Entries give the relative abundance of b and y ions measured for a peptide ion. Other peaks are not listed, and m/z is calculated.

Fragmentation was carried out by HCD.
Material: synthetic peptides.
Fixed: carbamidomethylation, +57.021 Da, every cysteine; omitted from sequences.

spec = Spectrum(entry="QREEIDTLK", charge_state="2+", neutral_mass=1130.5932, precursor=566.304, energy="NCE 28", mz_values=[147.113,260.197,285.167,361.245,386.185,414.210,436.709,476.271,493.251,502.275,543.252,589.356,656.336,718.398,771.363,847.441,872.411,985.495], intensity_values=[7300,2300,500,7598,500,200,2600,1100,200,200,1300,1000,1100,500,10000,800,6699,7598], label=["y1","y2","b2","y3","b6(2+)","b3","b7(2+)","y4","b8(2+)","y8(2+)","b4","y5","b5","y6","b6","y7","b7","b8"])

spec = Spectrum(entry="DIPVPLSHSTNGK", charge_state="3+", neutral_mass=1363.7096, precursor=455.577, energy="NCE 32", mz_values=[147.113,204.134,229.118,318.177,322.162,365.678,419.225,422.220,470.746,506.257,520.280,568.807,643.316,730.348,843.432,940.485], intensity_values=[400,300,800,200,200,700,300,700,10000,900,500,200,700,2600,700,3401], label=["y1","y2","b2","y3","y6(2+)","y7(2+)","y4","y8(2+)","y9(2+)","y5","y10(2+)","y11(2+)","y6","y7","y8","y9"])

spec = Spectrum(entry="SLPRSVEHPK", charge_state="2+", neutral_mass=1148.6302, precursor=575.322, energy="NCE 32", mz_values=[147.113,201.123,244.166,381.224,453.743,475.264,502.270,640.378,696.367,769.420,906.479,949.521], intensity_values=[700,200,8999,700,1600,900,400,200,200,3401,10000,400], label=["y1","b2","y2","y3","b8(2+)","y8(2+)","b9(2+)","b6","y6","b7","b8","y8"])

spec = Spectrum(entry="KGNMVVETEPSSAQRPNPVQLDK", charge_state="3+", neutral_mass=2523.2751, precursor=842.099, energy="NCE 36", mz_values=[147.113,262.140,375.224,431.207,503.282,530.276,629.344,699.404,758.387,768.910,883.955,910.499,913.447,948.477,988.477,998.011,1011.507,1075.537,1352.728,1536.813], intensity_values=[5870,10000,7500,3697,4456,6630,4238,3588,2174,9347,3479,2935,8477,4238,3262,4891,2718,2718,1957,7611], label=["y1","y2","y3","b4","y4","b5","b6","y6","b7","y14(2+)","y16(2+)","y8","b17(2+)","y17(2+)","b9","y18(2+)","b19(2+)","b20(2+)","y12","y14"])

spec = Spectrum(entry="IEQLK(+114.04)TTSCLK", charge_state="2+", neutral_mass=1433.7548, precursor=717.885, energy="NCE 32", mz_values=[147.113,243.134,260.197,371.193,420.228,476.250,484.277,507.260,532.792,608.307,661.343,709.355,726.414,951.493,1064.577,1192.635,1321.678], intensity_values=[1700,3101,1200,5400,1400,700,1000,2500,900,3000,1200,10000,400,7798,5898,2600,500], label=["y1","b2","y2","b3","y3","y7(2+)","b4","y4","y8(2+)","y5","y10(2+)","y6","b5","y7","y8","y9","y10"])

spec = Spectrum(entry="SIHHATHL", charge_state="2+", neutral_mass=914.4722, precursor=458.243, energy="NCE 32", mz_values=[132.102,201.123,269.161,289.656,338.182,358.185,370.208,392.696,414.727,441.246,475.241,546.278,578.305,647.326,715.363], intensity_values=[700,2000,5698,1300,5400,10000,2900,1400,700,3601,1400,1100,7598,2400,2600], label=["y1","b2","y2","y5(2+)","b3","y6(2+)","y3","b7(2+)","y7(2+)","y4","b4","b5","y5","b6","y6"])

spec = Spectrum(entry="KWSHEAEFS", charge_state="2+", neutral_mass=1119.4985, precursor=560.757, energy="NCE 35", mz_values=[106.050,253.118,270.140,315.182,334.661,370.180,402.214,434.701,508.235,539.273,668.315,719.299,739.352,806.332,868.395,992.411,1015.463], intensity_values=[4188,10000,698,581,5466,6746,465,9188,2094,2442,1745,233,1745,349,4534,233,349], label=["y1","y2","b4(2+)","b2","b5(2+)","b6(2+)","b3","b7(2+)","b8(2+)","b4","b5","y6","b6","y7","b7","y8","b8"])

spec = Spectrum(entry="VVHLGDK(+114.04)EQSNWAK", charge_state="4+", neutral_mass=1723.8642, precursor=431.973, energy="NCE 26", mz_values=[147.113,168.605,199.144,202.618,218.150,225.147,253.658,259.640,311.171,331.510,336.203,367.185,368.853,374.196,403.207,404.229,441.221,449.287,496.762,503.248,506.309,509.583,518.272,542.606,552.775,560.791,604.307,605.304,610.289,621.336,638.799,661.328,695.341,733.363,754.368,763.871,862.405,992.516], intensity_values=[3899,100,1000,400,4600,100,200,300,800,900,4099,700,300,1300,600,7300,200,1000,2300,400,300,2600,6802,10000,1500,1200,1200,10000,1100,1700,2200,900,3101,3000,200,400,800,200], label=["y1","b3(2+)","b2","y3(2+)","y2","b4(2+)","b5(2+)","y4(2+)","b6(2+)","b8(3+)","b3","y6(2+)","y8(3+)","b9(3+)","b10(3+)","y3","b11(3+)","b4","b8(2+)","b12(3+)","b5","y12(3+)","y4","y13(3+)","y8(2+)","b9(2+)","b10(2+)","y5","y9(2+)","b6","y10(2+)","b11(2+)","y11(2+)","y6","b12(2+)","y12(2+)","y7","b8"])

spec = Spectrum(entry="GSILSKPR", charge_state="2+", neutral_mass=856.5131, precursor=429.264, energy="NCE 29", mz_values=[145.061,175.119,244.153,258.145,272.172,300.695,357.237,371.229,400.267,458.261,487.299,600.383,713.467], intensity_values=[400,400,100,3701,1100,2700,1200,300,1400,200,9702,10000,700], label=["b2","y1","y4(2+)","b3","y2","y5(2+)","y6(2+)","b4","y3","b5","y4","y5","y6"])

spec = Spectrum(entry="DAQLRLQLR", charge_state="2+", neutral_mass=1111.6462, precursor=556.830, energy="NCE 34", mz_values=[175.119,187.071,288.203,315.130,399.769,413.233,416.262,428.214,463.798,499.317,529.346,584.315,697.399,825.458,938.542], intensity_values=[3999,800,500,900,200,100,400,100,300,10000,900,300,200,500,500], label=["y1","b2","y2","b3","y6(2+)","b7(2+)","y3","b4","y7(2+)","y8(2+)","y4","b5","b6","b7","b8"])

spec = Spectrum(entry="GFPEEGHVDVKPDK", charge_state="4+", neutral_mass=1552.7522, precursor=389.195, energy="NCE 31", mz_values=[147.113,180.100,205.097,262.140,293.682,351.195,359.193,400.729,450.561,469.259,487.287,497.769,562.291,586.356,626.812,701.383,800.451], intensity_values=[4900,400,1700,1600,1200,300,10000,500,1801,2100,1500,1200,900,1200,1100,2200,1400], label=["y1","y3(2+)","b2","y2","y5(2+)","y6(2+)","y3","y7(2+)","y12(3+)","y8(2+)","y4","y9(2+)","y10(2+)","y5","y11(2+)","y6","y7"])

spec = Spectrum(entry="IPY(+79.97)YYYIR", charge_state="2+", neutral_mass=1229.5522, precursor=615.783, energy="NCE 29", mz_values=[175.119,211.144,451.266,559.241,614.330,777.393,943.364,1020.423,1117.475], intensity_values=[200,100,100,10000,200,400,100,700,800], label=["y1","b2","y3","y7(2+)","y4","y5","b6","y6","y7"])